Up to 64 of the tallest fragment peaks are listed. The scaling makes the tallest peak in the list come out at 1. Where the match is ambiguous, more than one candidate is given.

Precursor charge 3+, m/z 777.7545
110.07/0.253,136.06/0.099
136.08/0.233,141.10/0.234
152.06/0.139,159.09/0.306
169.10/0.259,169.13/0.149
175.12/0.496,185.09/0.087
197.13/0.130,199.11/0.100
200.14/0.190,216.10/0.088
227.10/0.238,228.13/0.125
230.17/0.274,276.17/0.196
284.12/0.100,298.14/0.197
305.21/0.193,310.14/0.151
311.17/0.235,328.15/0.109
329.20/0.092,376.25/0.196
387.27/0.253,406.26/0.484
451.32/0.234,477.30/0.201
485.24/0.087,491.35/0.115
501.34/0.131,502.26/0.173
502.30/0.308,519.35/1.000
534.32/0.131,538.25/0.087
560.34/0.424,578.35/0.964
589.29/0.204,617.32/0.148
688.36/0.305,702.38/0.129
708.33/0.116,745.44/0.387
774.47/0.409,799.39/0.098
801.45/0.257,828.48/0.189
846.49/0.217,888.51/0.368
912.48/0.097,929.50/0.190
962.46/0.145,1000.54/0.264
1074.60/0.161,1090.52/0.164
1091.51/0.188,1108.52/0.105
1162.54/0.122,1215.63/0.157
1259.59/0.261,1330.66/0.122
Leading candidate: [TMTpro]-ATTPVNIDSQAQLADDVLR, almost certain
Calculated monoisotopic mass: 2330.2402 Da; Precursor error: +0.6 ppm; Bond coverage: 15 of 18; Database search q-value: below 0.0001; Protein: Regulator of G-protein signaling 12 (RGS12, O14924)
Assignments: 175.12 is y1 | 305.21 is whole tag | 311.17 is internal PVN | 376.25 is b1 | 387.27 is y3 | 477.30 is b2 | 502.30 is y4 | 560.34 is b3-H2O | 578.35 is b3 | 617.32 is y5 | 688.36 is y6 | 774.47 is b5 | 801.45 is y7 | 888.51 is b6 | 912.48 is y8-NH3 | 929.50 is y8 | 1000.54 is y9 | 1215.63 is y11 | 1330.66 is y12

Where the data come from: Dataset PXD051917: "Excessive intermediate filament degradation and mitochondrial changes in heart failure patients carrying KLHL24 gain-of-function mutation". Source organism: Homo sapiens. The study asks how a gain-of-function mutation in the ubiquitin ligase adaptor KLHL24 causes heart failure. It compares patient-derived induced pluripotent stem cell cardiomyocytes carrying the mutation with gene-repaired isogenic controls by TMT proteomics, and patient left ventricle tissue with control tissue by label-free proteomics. The sample was digested using trypsin. How were the spectra acquired? On Orbitrap Exploris 480, using HCD.